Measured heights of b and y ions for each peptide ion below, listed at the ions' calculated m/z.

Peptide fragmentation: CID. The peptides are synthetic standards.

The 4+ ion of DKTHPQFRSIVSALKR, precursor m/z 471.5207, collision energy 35
175.119,8 <y1+>
208.653,6 <y3++>
244.129,8 <b2+>
287.687,10 <y5++>
303.214,7 <y2+>
337.221,4 <y6++>
345.177,2 <b3+>
366.521,1 <b9+++>
392.912,2 <y10+++>
404.216,4 <b10+++>
416.298,12 <y3+>
427.711,4 <b7++>
435.598,3 <y11+++>
437.279,12 <y8++>
482.236,19 <b4+>
487.335,8 <y4+>
513.635,66 <y13+++>
515.330,2 <y9++>
527.623,7 <b14+++>
547.318,100 <y14+++>
549.278,2 <b9++>
570.321,2 <b15+++>
574.367,28 <y5+>
588.864,27 <y10++>
590.016,6 <y15+++>
605.820,8 <b10++>
652.893,16 <y11++>
655.354,8 <b11++>
673.436,6 <y6+>
698.870,2 <b12++>
701.420,84 <y12++>
734.389,9 <b13++>
790.931,8 <b14++>

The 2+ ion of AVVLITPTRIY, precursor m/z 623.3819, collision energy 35
182.081,2 <y1+>
270.181,13 <b3+>
295.165,7 <y2+>
383.265,26 <b4+>
451.266,4 <y3+>
476.303,25 <b9++>
488.795,2 <y8++>
496.349,47 <b5+>
532.845,22 <b10++>
538.329,19 <y9++>
552.314,8 <y4+>
587.863,10 <y10++>
597.397,46 <b6+>
649.367,74 <y5+>
694.450,2 <b7+>
750.414,100 <y6+>
795.497,3 <b8+>
863.499,37 <y7+>
951.599,19 <b9+>
976.583,16 <y8+>
1064.683,21 <b10+>
1075.651,4 <y9+>

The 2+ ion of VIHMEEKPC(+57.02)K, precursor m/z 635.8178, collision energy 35
307.143,2 <y2+>
350.219,17 <b3+>
404.196,14 <y3+>
434.223,2 <b7++>
461.212,1 <y7++>
481.259,6 <b4+>
529.742,100 <y8++>
532.291,11 <y4+>
562.765,5 <b9++>
586.284,7 <y9++>
610.302,8 <b5+>
661.334,7 <y5+>
739.344,12 <b6+>
790.376,13 <y6+>
867.439,10 <b7+>
921.417,26 <y7+>
1058.476,9 <y8+>
1124.523,2 <b9+>

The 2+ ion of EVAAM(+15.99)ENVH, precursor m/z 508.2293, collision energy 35
156.077,5 <y1+>
229.118,10 <b2+>
255.145,5 <y2+>
300.155,3 <b3+>
323.137,7 <y5++>
358.655,38 <y6++>
369.188,14 <y3+>
371.193,2 <b4+>
394.174,100 <y7++>
443.708,2 <y8++>
498.231,41 <y4+>
518.228,1 <b5+>
645.266,66 <y5+>
647.271,1 <b6+>
716.303,22 <y6+>
787.340,40 <y7+>
860.382,2 <b8+>

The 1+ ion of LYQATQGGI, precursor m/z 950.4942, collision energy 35
277.155,1 <b2+>
374.203,9 <y4+>
405.213,16 <b3+>
475.251,29 <y5+>
476.250,20 <b4+>
546.288,28 <y6+>
577.298,49 <b5+>
674.347,45 <y7+>
705.357,100 <b6+>
762.378,59 <b7+>
819.400,62 <b8+>
837.410,6 <y8+>

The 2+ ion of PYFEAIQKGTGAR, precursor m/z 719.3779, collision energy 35
261.123,12 <b2+>
303.178,2 <y3+>
404.225,5 <y4+>
408.192,11 <b3+>
451.264,7 <y9++>
461.247,49 <y5+>
515.786,4 <y10++>
537.234,19 <b4+>
589.342,100 <y6+>
596.803,2 <b11++>
608.271,36 <b5+>
632.322,3 <b12++>
670.852,22 <y12++>
721.356,2 <b6+>
830.484,37 <y8+>
849.414,13 <b7+>
901.521,49 <y9+>
977.509,10 <b8+>
1030.564,28 <y10+>
1034.531,4 <b9+>
1135.578,2 <b10+>
1177.632,20 <y11+>
1192.600,1 <b11+>
1263.637,5 <b12+>
1340.696,3 <y12+>

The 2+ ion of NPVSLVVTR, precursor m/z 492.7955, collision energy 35
175.119,4 <y1+>
212.103,14 <b2+>
276.167,17 <y2+>
294.197,18 <y5++>
311.171,32 <b3+>
375.235,44 <y3+>
387.248,7 <y7++>
398.203,11 <b4+>
435.774,47 <y8++>
474.303,54 <y4+>
511.287,4 <b5+>
587.388,31 <y5+>
610.356,12 <b6+>
674.420,100 <y6+>
709.424,6 <b7+>
773.488,22 <y7+>
810.472,2 <b8+>